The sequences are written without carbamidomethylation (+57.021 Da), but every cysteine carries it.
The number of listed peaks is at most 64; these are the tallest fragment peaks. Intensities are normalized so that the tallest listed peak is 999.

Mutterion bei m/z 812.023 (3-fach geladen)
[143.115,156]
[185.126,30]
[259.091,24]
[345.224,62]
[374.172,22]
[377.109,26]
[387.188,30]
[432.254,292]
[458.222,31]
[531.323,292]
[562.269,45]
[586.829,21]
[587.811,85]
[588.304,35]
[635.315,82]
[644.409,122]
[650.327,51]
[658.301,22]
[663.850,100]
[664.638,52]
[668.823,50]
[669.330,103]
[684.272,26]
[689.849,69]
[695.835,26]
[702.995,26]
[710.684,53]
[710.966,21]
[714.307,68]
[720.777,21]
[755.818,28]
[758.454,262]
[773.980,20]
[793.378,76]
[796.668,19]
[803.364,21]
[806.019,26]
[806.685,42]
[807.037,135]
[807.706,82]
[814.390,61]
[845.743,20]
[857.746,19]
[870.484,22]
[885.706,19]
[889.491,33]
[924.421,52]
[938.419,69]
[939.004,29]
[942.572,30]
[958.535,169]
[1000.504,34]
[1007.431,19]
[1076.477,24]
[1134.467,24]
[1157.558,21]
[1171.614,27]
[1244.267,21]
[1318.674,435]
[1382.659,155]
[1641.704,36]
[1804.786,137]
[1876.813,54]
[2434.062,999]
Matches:
* SSFVYVHTDGDSSQMAEDMLSK (prob. 60%)
* something unlisted (prob. 40%)
Measured neutral mass: 2433.047 Da
Ion assignments:
[143.115,156] (unknown)
[185.126,30] (unknown)
[259.091,24] (unknown)
[345.224,62] (unknown)
[374.172,22] (unknown)
[377.109,26] (unknown)
[387.188,30] (unknown)
[432.254,292] (unknown)
[458.222,31] (unknown)
[531.323,292] (unknown)
[562.269,45] (unknown)
[586.829,21] (unknown)
[587.811,85] (unknown)
[588.304,35] (unknown)
[635.315,82] (unknown)
[644.409,122] (unknown)
[650.327,51] (unknown)
[658.301,22] (unknown)
[663.850,100] (unknown)
[664.638,52] (unknown)
[668.823,50] (unknown)
[669.330,103] (unknown)
[684.272,26] (unknown)
[689.849,69] (unknown)
[695.835,26] (unknown)
[702.995,26] (unknown)
[710.684,53] (unknown)
[710.966,21] (unknown)
[714.307,68] (unknown)
[720.777,21] (unknown)
[755.818,28] (b14^2)
[758.454,262] (unknown)
[773.980,20] (unknown)
[793.378,76] (y7)
[796.668,19] (unknown)
[803.364,21] (unknown)
[806.019,26] (prec-H2O^3)
[806.685,42] (unknown)
[807.037,135] (unknown)
[807.706,82] (unknown)
[814.390,61] (unknown)
[845.743,20] (unknown)
[857.746,19] (unknown)
[870.484,22] (unknown)
[885.706,19] (unknown)
[889.491,33] (unknown)
[924.421,52] (y8)
[938.419,69] (unknown)
[939.004,29] (unknown)
[942.572,30] (unknown)
[958.535,169] (unknown)
[1000.504,34] (unknown)
[1007.431,19] (y18^2)
[1076.477,24] (unknown)
[1134.467,24] (unknown)
[1157.558,21] (unknown)
[1171.614,27] (unknown)
[1244.267,21] (unknown)
[1318.674,435] (unknown)
[1382.659,155] (unknown)
[1641.704,36] (b15)
[1804.786,137] (unknown)
[1876.813,54] (unknown)
[2434.062,999] (prec)

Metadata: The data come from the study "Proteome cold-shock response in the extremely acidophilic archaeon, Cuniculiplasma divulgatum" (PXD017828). Organism: Cuniculiplasma divulgatum. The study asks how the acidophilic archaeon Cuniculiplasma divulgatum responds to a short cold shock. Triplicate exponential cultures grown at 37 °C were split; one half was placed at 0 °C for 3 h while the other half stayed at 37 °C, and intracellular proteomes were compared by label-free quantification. Experimental condition: strain: S5 (JCM 30642T); material: cells; medium: modified DSMZ medium 88. enzyme=trypsin.